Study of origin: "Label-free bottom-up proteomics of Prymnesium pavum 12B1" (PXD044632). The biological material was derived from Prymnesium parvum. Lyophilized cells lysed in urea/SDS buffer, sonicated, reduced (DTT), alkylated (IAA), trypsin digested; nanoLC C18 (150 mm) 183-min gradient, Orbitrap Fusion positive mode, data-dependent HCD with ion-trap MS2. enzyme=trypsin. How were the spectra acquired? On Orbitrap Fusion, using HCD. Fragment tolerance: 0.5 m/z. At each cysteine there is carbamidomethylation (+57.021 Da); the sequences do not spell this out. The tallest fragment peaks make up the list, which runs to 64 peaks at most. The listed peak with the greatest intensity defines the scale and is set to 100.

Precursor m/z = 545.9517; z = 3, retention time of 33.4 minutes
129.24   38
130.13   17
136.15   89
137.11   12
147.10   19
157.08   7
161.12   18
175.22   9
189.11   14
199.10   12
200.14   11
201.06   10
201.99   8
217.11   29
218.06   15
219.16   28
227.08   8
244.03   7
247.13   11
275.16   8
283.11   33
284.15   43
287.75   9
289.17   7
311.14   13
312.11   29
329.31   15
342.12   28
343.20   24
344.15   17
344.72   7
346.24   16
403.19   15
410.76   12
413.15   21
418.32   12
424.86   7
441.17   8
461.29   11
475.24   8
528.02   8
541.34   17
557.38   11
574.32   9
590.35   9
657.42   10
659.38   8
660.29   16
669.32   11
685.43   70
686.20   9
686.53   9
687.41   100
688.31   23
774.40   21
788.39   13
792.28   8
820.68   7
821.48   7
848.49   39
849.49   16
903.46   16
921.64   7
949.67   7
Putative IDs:
#1 FVRPGQYTPEDAKK | very high
PTMs: none; Formula: C74H114N20O22; Share of listed intensity explained: 44%; Backbone bonds with an ion: 11 of 13; Protein's organism: Prymnesium parvum; Observed mass: 1634.833 Da
Fragment matches: 687.41: y6+; 136.15: Y immonium; 685.43: b6+; 848.49: b7+; 219.16: a2+; 688.31: y6+ iso1; 147.10: y1+; 849.49: b7+ iso1; 346.24: y3+; 403.19: b3+; 788.39: y7+; 461.29: y4+; 557.38: b5+; 247.13: b2+; 657.42: a6+; 590.35: y5+; 475.24: b8++; 275.16: y2+; 424.86: b7++; 949.67: b8+